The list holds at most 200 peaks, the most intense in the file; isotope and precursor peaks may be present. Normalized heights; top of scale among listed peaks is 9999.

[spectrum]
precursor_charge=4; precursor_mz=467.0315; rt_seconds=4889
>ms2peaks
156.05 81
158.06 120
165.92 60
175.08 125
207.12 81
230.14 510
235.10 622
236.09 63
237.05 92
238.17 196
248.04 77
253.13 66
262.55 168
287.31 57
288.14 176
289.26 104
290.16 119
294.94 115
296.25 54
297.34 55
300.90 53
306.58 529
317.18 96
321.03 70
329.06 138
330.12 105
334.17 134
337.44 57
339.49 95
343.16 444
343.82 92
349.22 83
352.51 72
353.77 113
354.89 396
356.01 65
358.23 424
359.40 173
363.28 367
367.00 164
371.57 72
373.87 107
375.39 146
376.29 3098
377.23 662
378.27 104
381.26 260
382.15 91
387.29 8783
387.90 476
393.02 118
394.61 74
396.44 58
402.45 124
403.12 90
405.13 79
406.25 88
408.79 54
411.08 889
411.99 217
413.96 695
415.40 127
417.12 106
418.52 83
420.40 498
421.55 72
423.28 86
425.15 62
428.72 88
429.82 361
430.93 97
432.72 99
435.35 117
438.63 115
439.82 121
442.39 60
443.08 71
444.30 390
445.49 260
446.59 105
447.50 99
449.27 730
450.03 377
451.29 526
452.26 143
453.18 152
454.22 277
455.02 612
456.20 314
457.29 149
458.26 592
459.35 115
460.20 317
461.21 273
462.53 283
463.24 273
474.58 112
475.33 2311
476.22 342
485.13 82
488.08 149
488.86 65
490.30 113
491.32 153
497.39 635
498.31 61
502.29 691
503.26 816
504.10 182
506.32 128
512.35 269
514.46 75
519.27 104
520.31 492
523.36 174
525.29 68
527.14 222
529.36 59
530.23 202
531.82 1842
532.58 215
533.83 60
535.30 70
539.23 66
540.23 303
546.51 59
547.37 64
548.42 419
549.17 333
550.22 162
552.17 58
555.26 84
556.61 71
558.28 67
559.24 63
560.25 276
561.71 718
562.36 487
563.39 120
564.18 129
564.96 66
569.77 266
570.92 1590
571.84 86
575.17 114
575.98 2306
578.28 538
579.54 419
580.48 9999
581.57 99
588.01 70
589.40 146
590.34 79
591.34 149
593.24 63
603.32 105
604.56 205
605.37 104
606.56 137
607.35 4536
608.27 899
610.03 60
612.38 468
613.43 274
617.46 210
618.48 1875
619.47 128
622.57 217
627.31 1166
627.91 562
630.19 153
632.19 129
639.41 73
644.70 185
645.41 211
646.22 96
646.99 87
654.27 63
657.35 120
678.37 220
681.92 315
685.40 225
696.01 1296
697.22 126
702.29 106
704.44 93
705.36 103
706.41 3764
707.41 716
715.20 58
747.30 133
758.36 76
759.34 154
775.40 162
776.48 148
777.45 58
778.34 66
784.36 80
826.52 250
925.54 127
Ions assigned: y1 +K[TMT6plex] at 376.29 | y2 +V at 475.33 | y3 +H at 612.38 | y5 +TL at 826.52 | y7^2 +HV at 531.82 | y8^2 +P at 580.48 | y8^3 at 387.29 | y11^3 +TFV at 503.26 | b2 +[TMT6plex]-ET at 460.20 | b3 +F at 607.35 | b4 +V at 706.41 | b8^2 at 570.92 | b9^2 +L at 627.31 | b10^2 +H at 696.01 | b9-18^2 at 618.48 | y1 M+1 at 377.23 | y2 M+1 at 476.22 | b3 M+1 at 608.27 | b4 M+1 at 707.41
Leading candidate: [TMT6plex]-ETFVPHVTLHVK[TMT6plex]
Conf.: confident
Molecular formula: C82[13C]8H143N19[15N]2O21
Calculated mass: 1864.0976 Da
Explained intensity: 56%
Bond coverage: 10 of 11
Species: Homo sapiens
Measured neutral mass: 1864.097 Da

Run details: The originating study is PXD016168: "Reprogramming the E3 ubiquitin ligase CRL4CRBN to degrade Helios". The sample was prepared from Homo sapiens. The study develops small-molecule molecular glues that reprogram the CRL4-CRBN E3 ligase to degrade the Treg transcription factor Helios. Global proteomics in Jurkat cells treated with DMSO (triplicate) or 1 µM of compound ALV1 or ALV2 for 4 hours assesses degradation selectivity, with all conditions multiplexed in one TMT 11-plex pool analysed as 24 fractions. Conditions of this sample: run type: fraction series; strain: Jurkat; material: cells; health: T-cell acute lymphoblastic leukemia cell line; time: 4 hours; tmt channels: vehicle (DMSO) x3, ALV1 1 µM, ALV2 1 µM; fraction: 6. For digestion, trypsin was used. Recorded with CID fragmentation (instrument: Orbitrap Fusion Lumos). Fragment tolerance: 0.5 m/z.